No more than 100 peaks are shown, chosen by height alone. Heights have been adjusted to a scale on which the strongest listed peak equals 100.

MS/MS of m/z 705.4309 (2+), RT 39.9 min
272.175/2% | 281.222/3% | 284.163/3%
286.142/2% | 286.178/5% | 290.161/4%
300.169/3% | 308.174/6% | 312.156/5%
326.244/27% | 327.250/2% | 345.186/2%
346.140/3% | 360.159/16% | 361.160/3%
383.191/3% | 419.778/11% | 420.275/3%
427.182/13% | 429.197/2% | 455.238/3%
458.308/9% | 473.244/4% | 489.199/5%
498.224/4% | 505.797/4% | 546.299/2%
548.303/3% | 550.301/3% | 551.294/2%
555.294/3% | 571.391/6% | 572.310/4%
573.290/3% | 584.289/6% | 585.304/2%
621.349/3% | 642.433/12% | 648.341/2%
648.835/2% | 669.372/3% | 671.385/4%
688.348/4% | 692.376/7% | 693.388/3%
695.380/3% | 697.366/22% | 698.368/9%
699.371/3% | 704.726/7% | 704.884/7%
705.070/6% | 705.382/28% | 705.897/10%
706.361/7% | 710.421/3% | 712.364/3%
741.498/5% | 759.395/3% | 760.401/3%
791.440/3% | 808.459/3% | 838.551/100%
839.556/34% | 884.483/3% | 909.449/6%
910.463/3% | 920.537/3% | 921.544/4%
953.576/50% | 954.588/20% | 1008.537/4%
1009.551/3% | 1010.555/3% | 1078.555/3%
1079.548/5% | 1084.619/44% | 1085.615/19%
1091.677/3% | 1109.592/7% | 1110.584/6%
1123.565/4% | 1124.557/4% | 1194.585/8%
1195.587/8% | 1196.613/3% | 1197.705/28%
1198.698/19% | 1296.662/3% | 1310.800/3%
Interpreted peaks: y4 = 458.308; y5 +L = 571.391; y6 +A = 642.433; y7 +V = 741.498; y8 +P = 838.551; y8++ = 419.778; y9 +D = 953.576; y10 +M = 1084.619; y11 +L = 1197.705; y12 +L = 1310.800; b3 +VLL = 326.244; b5 +MD = 572.310; b6 +P = 669.372; int. DPV = 312.156; int. LMD = 360.159; int. DPVA = 383.191; int. LLMD = 473.244; b3 iso1 = 327.250; int. LMD iso1 = 361.160; y8 iso1 = 839.556; y9 iso1 = 954.588; y10 iso1 = 1085.615; y11 iso1 = 1198.698
ID: VLLMDPVALGLLR 99%
Formula: C65H116N16O16S | Calculated monoisotopic mass: 1408.8476 Da | Bond coverage: 9 of 12 | Residues whose order the peaks leave open: G10-R13

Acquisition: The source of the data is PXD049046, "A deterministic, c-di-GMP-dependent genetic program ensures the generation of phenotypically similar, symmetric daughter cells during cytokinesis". Organism of origin: Myxococcus xanthus. Sample conditions: material: cells; treatment: biotin 100 µM and cephalexin 35 µg/ml; time: 4 h; medium: 1% CTT liquid medium; extract: streptavidin enrichment of biotinylated proteins, on-bead tryptic digest. The enzyme used for digestion was trypsin. Recorded with HCD fragmentation (instrument: Orbitrap Exploris 480).